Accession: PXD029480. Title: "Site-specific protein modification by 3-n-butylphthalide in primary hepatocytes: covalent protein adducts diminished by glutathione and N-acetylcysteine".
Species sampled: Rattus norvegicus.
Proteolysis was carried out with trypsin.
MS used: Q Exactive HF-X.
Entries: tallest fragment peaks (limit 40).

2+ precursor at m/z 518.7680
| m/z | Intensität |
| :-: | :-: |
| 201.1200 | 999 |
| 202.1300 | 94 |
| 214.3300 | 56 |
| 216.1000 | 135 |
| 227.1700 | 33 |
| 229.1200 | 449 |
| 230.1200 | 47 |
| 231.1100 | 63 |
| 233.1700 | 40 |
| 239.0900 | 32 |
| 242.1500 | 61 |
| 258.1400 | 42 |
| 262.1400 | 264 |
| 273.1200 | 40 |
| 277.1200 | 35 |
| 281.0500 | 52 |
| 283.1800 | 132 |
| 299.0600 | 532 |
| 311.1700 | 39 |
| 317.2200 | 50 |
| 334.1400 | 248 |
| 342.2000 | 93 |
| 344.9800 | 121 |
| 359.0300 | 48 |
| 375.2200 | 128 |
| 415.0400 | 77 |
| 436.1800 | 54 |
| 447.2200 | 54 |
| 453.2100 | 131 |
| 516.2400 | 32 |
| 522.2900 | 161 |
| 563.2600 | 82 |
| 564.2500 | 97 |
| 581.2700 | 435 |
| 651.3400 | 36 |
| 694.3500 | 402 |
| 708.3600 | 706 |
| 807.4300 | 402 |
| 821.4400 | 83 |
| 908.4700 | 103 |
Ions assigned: 216.10 [b3] | 262.14 [y2] | 311.17 [b4-H2O] | 334.14 [int GEF] | 375.22 [y3] | 522.29 [y4] | 651.34 [y5] | 708.36 [y6] | 821.44 [y7] | 908.47 [y8]
Interpretation: GASIGEFIDK
Estimated confidence: 0.99
Alternatives: none in contention
Mods: none | Molecular formula: C46H73N11O16 | Precursor mass error: -2.1 ppm | Protein match: ATP synthase peripheral stalk subunit b, mitochondrial (Atp5pb, P19511) | Location: 117-126 | Cleavage: one end was not made by the enzyme | Order not shown by the fragments: G1-A2, D9-K10